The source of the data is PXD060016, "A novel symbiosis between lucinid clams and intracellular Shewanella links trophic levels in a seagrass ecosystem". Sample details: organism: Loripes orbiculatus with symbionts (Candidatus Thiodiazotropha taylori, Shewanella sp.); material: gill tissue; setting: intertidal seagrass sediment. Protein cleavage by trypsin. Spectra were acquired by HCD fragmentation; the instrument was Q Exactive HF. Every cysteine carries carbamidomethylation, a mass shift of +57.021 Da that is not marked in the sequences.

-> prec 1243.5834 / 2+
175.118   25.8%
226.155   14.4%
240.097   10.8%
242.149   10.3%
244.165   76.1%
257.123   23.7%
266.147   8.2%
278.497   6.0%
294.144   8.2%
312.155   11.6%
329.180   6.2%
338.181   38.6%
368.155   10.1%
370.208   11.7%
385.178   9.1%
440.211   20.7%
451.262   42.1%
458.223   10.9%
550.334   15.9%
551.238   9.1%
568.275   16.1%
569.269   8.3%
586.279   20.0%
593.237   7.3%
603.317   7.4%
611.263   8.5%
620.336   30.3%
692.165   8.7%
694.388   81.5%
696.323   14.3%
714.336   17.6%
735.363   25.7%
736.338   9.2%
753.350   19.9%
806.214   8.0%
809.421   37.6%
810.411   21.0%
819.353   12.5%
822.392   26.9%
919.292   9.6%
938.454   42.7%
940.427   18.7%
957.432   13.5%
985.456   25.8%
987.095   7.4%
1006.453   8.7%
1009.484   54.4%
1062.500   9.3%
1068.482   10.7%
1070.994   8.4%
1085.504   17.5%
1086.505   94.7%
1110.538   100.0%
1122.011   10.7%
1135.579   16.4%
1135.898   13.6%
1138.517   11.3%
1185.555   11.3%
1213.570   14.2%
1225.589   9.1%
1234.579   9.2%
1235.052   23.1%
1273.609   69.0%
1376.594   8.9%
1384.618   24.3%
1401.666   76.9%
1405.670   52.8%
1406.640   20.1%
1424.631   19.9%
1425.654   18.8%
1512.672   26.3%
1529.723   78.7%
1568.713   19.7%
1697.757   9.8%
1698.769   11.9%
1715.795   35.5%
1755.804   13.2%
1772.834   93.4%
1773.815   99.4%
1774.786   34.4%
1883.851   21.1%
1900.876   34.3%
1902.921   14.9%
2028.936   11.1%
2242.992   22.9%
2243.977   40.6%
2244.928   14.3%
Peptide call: ESLQQQGWQQYTAEDGSVIYR (near certain)
PTMs: none | Molecular formula: C108H160N30O38 | Mass error: +0.5 ppm | Share of listed intensity explained: 61% | Backbone bonds with an ion: 16 of 20 | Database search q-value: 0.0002 | Measured neutral mass: 2485.152 Da | Stretches of unproven order: E1-Q4, G16-S17
Annotated peaks: y1 = 175.118 | y2 = 338.181 | y3 = 451.262 | y4 = 550.334 | y6 = 694.388 | y7 = 809.421 | y8 = 938.454 | y9 = 1009.484 | y10 = 1110.538 | y11 = 1273.609 | y12 = 1401.666 | y13 = 1529.723 | y14 = 1715.795 | y15 = 1772.834 | y16 = 1900.876 | y17 = 2028.936 | b4 = 458.223 | b5 = 586.279 | b6 = 714.336 | b8 = 957.432 | b9 = 1085.504 | b10 = 1213.570 | y5-NH3 = 620.336 | y12-NH3 = 1384.618 | y13-NH3 = 1512.672 | y14-NH3 = 1698.769 | y15-NH3 = 1755.804 | y16-NH3 = 1883.851 | y17-NH3^2 = 1006.453 | b3-H2O = 312.155 | b4-H2O = 440.211 | b5-H2O = 568.275 | b6-H2O = 696.323 | b7-H2O = 753.350 | b8-NH3 = 940.427 | b9-NH3 = 1068.482 | b15-H2O = 1774.786 | a10 = 1185.555 | p-H2O^2 = 1234.579 | p-NH3^2 = 1235.052 | internal LQ = 242.149 | internal QQ = 257.123 | internal SLQ = 329.180 | internal LQQ = 370.208